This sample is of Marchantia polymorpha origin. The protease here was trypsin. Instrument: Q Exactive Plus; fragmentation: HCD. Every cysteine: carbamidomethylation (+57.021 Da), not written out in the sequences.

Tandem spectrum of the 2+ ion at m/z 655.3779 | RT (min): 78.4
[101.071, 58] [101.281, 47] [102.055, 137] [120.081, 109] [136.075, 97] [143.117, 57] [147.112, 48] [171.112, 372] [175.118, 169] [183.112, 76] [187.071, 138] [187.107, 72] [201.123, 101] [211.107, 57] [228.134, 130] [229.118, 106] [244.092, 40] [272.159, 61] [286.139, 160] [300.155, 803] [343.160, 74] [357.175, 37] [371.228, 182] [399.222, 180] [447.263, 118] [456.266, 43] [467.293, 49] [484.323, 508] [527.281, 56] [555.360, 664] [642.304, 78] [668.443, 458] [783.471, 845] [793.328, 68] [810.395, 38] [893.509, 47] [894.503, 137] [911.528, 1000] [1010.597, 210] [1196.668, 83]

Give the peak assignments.
911.528: y8, 783.471: y7, 300.155: b3, 555.360: y5, 484.323: y4, 668.443: y6, 171.112: b2, 1010.597: y9, 371.228: a4, 399.222: b4, 175.118: y1, 286.139: int GEV, 187.071: int GE, 102.055: immonium E, 894.503: y8-17, 228.134: int VQ, 447.263: y8-18^2+, 229.118: int EV, 201.123: int EV-28, 1196.668: y11, 642.304: b6, 343.160: int VQD, 272.159: a3, 101.071: immonium Q, 211.107: int EV-18, 143.117: a2, 527.281: b5, 467.293: y4-17, 456.266: y8^2+, 244.092: int QD, 357.175: int EVQ

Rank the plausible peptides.
LGEVQDIAPLVR (confidence 99%)

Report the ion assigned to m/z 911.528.
The identity of the m/z 911.528 peak is y8: the last 8 residues (QDIAPLVR), charge 1+.

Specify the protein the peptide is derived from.
Uncharacterized protein (AXG93_1275s1310, A0A176VLE3), residues 216 to 227; the same sequence is also encoded elsewhere (other genes: 1).